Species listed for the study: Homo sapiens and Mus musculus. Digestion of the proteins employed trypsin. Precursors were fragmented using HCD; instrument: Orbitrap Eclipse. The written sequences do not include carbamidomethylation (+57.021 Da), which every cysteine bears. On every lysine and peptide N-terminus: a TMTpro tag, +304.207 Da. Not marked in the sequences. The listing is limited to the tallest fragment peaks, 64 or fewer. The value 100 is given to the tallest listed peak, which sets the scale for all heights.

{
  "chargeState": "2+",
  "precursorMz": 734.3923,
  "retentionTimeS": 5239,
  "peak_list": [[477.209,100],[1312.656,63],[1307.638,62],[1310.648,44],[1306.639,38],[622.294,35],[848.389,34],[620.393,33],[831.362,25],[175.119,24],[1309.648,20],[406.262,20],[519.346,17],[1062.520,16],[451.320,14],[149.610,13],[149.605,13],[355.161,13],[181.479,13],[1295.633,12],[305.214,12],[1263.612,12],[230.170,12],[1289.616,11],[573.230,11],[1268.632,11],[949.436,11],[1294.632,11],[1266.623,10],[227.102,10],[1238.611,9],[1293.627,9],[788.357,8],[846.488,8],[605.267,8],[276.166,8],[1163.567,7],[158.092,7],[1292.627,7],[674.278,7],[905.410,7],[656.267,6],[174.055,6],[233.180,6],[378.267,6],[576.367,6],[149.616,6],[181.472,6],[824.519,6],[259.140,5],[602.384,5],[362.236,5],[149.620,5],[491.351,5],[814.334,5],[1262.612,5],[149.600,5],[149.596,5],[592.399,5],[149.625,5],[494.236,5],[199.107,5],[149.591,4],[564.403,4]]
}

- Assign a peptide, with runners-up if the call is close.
  1. TLTPEQW(diox)TR - highly likely

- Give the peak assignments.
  {"y1-NH3": 158.092, "y1": 175.119, "internal TP": 199.107, "internal PE": 227.102, "y2-NH3": 259.140, "y2": 276.166, "intact tag": 305.214, "internal PEQ": 355.161, "a1": 378.267, "b1": 406.262, "y3-NH3": 477.209, "a2": 491.351, "y3": 494.236, "b2": 519.346, "internal PEQW(diox)": 573.230, "a3": 592.399, "b3-H2O": 602.384, "y4-NH3": 605.267, "b3": 620.393, "y4": 622.294, "internal PEQW(diox)T": 674.278, "y6-NH3": 831.362, "b5": 846.488, "y6": 848.389, "y7": 949.436, "y8": 1062.520}